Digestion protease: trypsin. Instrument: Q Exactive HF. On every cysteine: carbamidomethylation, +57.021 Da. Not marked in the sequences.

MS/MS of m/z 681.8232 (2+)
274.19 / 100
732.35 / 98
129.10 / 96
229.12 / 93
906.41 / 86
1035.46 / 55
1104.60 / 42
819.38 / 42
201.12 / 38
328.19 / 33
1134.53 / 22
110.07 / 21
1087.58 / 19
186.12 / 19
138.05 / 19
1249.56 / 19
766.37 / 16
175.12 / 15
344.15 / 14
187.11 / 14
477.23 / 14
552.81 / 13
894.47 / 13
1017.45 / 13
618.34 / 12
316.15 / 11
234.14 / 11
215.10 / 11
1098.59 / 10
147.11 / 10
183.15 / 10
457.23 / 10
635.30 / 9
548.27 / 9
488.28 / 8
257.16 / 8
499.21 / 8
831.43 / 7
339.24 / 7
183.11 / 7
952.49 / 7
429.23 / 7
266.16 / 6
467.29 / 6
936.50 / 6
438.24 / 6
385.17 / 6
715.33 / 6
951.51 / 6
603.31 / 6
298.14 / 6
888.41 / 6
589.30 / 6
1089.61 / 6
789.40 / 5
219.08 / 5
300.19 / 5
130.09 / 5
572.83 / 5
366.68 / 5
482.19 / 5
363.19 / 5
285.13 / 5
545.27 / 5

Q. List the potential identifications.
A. IDVESSPSANESK - 0.99

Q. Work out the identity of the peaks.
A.
y1-H2O 129.10
y1-NH3 130.09
y1 147.11
int. DV-CO 187.11
a2 201.12
int. DV 215.10
b2 229.12
y2 234.14
int. VES-H2O 298.14
a3 300.19
int. VES 316.15
b3 328.19
int. DVE 344.15
y3 363.19
y7++ 366.68
a4 429.23
b4 457.23
y4 477.23
int. PSANE 499.21
y5 548.27
y6 635.30
y7-NH3 715.33
y7 732.35
y8 819.38
y9-H2O 888.41
y9 906.41
y10-H2O 1017.45
y10 1035.46
y11 1134.53
y12 1249.56

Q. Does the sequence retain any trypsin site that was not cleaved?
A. No missed sites.

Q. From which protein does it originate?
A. Hyaluronan/mRNA-binding protein domain-containing protein (A0A7M7TB10), residues 271 to 283; it is shared, with other genes numbering 5.